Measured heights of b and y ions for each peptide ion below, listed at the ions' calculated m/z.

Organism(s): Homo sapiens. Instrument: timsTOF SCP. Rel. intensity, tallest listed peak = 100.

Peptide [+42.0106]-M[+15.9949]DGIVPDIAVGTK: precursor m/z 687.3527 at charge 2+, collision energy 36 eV
305.0802 45 b2
305.1819 56 y3
362.1017 100 b3
404.2504 34 y4
475.1857 44 b4
475.2875 31 y5
574.2542 15 b5
588.3715 36 y6
703.3985 41 y7
800.4512 82 y8
899.5197 72 y9
1012.6037 31 y10
1069.6252 20 y11
1184.6521 38 y12

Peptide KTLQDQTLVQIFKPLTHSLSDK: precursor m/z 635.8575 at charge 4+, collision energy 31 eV
343.6770 100 y6²⁺
471.2926 54 b4
549.2878 53 y5
586.3195 39 b5
686.3468 29 y6
757.4223 42 y13²⁺
815.4258 12 b7

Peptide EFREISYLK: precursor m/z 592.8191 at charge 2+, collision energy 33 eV
260.1969 56 y2
423.2602 50 y3
433.2194 59 b3
510.2922 80 y4
562.2620 27 b4
623.3763 58 y5
675.3461 37 b5
752.4189 34 y6
762.3781 100 b6
908.5200 51 y7
925.4414 96 b7
1038.5255 34 b8

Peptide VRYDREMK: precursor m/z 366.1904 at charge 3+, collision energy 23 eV
267.6372 8 b4²⁺
278.1533 30 y2
282.1521 38 y4²⁺
339.6656 39 y5²⁺
345.6877 45 b5²⁺
407.1959 29 y3
410.2090 100 b6²⁺
419.2401 15 b3
421.1973 3 y6²⁺
475.7293 37 b7²⁺
499.2478 38 y7²⁺
534.2671 54 b4
563.2970 15 y4
678.3239 27 y5
819.4108 13 b6
841.3873 25 y6
950.4512 12 b7

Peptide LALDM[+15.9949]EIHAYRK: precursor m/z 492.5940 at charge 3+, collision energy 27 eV
303.2139 50 y2
458.7536 81 y7²⁺
466.2773 33 y3
532.2713 49 y8²⁺
537.3143 82 y4
589.7848 81 y9²⁺
646.3268 93 y10²⁺
674.3733 100 y5
681.8453 61 y11²⁺
689.3174 53 b6
787.4573 40 y6
916.4999 46 y7
1063.5353 38 y8
1178.5623 46 y9

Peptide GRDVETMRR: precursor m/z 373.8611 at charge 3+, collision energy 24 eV
329.1568 100 b3
331.2201 37 y2
346.6790 53 y5²⁺
396.2133 72 y6²⁺
428.2252 89 b4
453.7267 91 y7²⁺
462.2606 48 y3
473.2322 71 b8²⁺
557.2678 74 b5
563.3082 30 y4
658.3155 46 b6
789.3560 5 b7

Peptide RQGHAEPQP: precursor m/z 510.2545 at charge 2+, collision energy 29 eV
342.1884 86 b3
479.2473 67 b4
550.2845 51 b5
679.3270 100 b6
776.3798 36 b7
904.4384 48 b8

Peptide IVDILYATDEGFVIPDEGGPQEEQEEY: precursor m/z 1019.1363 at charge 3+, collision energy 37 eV
311.1237 48 y2
328.1867 47 b3
440.1664 100 y3
441.2708 80 b4
554.3548 79 b5
568.2249 50 y4
697.2675 50 y5
717.4182 51 b6
788.4553 25 b7
826.3101 53 y6
889.5029 23 b8
954.3687 39 y7
1051.4215 46 y8
1108.4429 7 y9
1133.5725 7 b10
1190.5940 40 b11
1337.6624 46 b12
1436.7308 32 b13
1506.5867 53 y13

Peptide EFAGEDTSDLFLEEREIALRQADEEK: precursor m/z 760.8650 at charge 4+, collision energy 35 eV
276.1554 61 y2
277.1183 43 b2
348.1554 100 b3
405.1980 53 y3
520.2249 71 y4
586.8171 42 y10²⁺
719.3206 57 y6
793.9103 22 y13²⁺
858.4316 59 y14²⁺
934.9129 5 b16²⁺
1045.0498 40 y17²⁺
1059.5430 39 y9
1146.0793 86 y19²⁺

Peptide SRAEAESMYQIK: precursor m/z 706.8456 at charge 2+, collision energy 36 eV
244.1404 74 b2
388.2554 51 y3
444.2201 100 b4
515.2573 95 b5
551.3188 7 y4
644.2998 46 b6
731.3318 55 b7
769.3913 44 y6
862.3723 89 b8
1025.4357 87 b9
1153.4943 53 b10
1266.5784 38 b11

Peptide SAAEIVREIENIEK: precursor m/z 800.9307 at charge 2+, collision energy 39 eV
276.1554 100 y2
359.1561 63 b4
472.2402 67 b5
503.2824 69 y4
632.3250 51 y5
856.4523 27 b8
969.5364 75 b9
1098.5790 39 b10

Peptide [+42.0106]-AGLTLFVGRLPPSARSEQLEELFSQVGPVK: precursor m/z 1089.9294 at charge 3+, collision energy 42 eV
343.2340 66 y3
385.2082 20 b4
400.2554 46 y4
499.3239 23 y5
714.4145 62 y7
744.4291 100 b7
897.9967 45 b17²⁺
974.5670 44 y9
1103.6095 98 y10

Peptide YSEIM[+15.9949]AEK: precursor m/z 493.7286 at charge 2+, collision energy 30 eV
251.1026 34 b2
276.1554 34 y2
347.1925 100 y3
380.1452 46 b3
493.2293 27 b4
494.2279 64 y4
607.3120 39 y5
736.3546 40 y6
823.3866 19 y7